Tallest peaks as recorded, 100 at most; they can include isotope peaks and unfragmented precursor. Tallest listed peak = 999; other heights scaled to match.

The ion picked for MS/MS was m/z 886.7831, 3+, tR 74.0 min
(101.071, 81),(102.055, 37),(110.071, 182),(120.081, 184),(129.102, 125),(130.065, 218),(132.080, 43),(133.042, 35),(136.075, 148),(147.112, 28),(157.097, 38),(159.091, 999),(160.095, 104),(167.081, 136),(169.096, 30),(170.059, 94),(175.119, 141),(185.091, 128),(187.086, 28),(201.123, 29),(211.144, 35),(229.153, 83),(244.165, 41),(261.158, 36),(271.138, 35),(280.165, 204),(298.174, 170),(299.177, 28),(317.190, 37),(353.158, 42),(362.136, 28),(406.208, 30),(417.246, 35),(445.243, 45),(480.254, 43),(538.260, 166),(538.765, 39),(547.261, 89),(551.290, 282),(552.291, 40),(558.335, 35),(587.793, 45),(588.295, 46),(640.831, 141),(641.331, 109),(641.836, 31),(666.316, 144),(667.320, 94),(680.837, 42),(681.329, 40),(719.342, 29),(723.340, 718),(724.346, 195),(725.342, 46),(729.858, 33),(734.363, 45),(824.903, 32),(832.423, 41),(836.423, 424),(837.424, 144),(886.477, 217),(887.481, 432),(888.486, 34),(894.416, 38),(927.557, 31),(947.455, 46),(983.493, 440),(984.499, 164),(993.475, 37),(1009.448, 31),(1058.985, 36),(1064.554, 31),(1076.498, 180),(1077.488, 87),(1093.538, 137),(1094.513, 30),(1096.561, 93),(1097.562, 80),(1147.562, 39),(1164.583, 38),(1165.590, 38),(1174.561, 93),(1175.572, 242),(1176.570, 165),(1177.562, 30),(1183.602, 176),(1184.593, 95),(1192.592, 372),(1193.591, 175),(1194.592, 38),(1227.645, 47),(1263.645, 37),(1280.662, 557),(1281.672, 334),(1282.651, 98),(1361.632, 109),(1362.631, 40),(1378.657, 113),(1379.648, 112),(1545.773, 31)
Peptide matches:
* QAATLNHIDEVWPSLFLGDAYAAR: 0.99
Bonds covered: 14 of 23 | Observed mass: 2657.327 Da | Residues the ladder does not order: Q1-A3, T4-E10
Ion assignments:
101.071  a_1
102.055  immonium E
110.071  immonium H
120.081  immonium F
136.075  immonium Y
157.097  PS-CO internal
159.091  immonium W
160.095  immonium W iso1
167.081  PS-H2O internal
175.119  y_1
185.091  PS internal
201.123  SL internal
261.158  LF internal
271.138  b_3
280.165  PSL-H2O internal
298.174  PSL internal
299.177  PSL internal iso1
317.190  y_3
445.243  PSLF internal
480.254  y_4
538.260  b_10-H2O 2+
538.765  b_10-H2O 2+ iso1
547.261  b_10 2+
551.290  y_5
552.291  y_5 iso1
587.793  b_11-H2O 2+
588.295  b_11-NH3 2+
640.831  y_12 2+
641.331  y_12 2+ iso1
641.836  y_12 2+ iso2
666.316  y_6
667.320  y_6 iso1
680.837  b_12-H2O 2+
681.329  b_12-NH3 2+
719.342  b_7-NH3
723.340  y_7
724.346  y_7 iso1
729.858  b_13-NH3 2+
832.423  b_8-NH3
836.423  y_8
837.424  y_8 iso1
947.455  b_9-NH3
983.493  y_9
984.499  y_9 iso1
1076.498  b_10-NH3
1093.538  b_10
1096.561  y_10
1097.562  y_10 iso1
1174.561  b_11-H2O
1175.572  b_11-NH3
1176.570  b_11-NH3 iso1
1183.602  y_11
1192.592  b_11
1193.591  b_11 iso1
1194.592  b_11 iso2
1263.645  y_12-NH3
1280.662  y_12
1281.672  y_12 iso1
1361.632  b_12-NH3
1362.631  b_12-NH3 iso1
1378.657  b_12

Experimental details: The material is from Homo sapiens. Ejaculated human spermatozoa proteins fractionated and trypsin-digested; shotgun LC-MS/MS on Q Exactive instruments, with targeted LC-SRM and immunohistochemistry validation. Sample conditions: material: ejaculated spermatozoa. The proteins had been digested by trypsin. The technique used to fragment the peptides was HCD.